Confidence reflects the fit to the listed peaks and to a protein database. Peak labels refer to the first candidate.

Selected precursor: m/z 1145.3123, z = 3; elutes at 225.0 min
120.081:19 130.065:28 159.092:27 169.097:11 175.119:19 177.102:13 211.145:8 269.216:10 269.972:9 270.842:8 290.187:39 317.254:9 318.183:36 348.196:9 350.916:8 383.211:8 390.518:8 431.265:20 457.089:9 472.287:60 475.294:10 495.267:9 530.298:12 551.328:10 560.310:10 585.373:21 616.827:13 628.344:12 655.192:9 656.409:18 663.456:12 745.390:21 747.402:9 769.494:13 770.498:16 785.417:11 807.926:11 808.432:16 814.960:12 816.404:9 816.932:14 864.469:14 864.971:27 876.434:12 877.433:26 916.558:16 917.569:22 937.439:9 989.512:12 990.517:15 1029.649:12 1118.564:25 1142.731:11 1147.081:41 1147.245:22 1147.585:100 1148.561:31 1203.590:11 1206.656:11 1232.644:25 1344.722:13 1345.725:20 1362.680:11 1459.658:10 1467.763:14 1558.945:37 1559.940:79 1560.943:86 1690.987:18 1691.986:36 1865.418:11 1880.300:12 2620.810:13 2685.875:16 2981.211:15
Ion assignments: 472.287 y4 | 290.187 a2 | 1558.945 y14 | 318.183 b2 | 159.092 Imm-W | 1118.564 b9 | 745.390 b6 | 585.373 y5 | 1345.725 b11 iso1 | 431.265 b3 | 120.081 Imm-F | 175.119 y1 | 656.409 y6 | 916.558 y8 | 990.517 b8 iso1 | 177.102 a1 | 1344.722 b11 | 769.494 y7 | 989.512 b8 | 1029.649 y9 | 876.434 b7 | 530.298 internal-PAFTL | 1142.731 y10 | 475.294 internal-FTLI | 560.310 b4
ID: [+57.0215]-FLLEGQMIELIWTIMPAFTLIFIALPSLR
Match probability: 75%

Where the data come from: Biological source: Bombyx mori. Conditions of this sample: extract: HILIC glycopeptide enrichment, trypsin in-solution digest. Proteins were cut into peptides with trypsin. The instrument in this experiment was Q Exactive HF; ions were fragmented by HCD.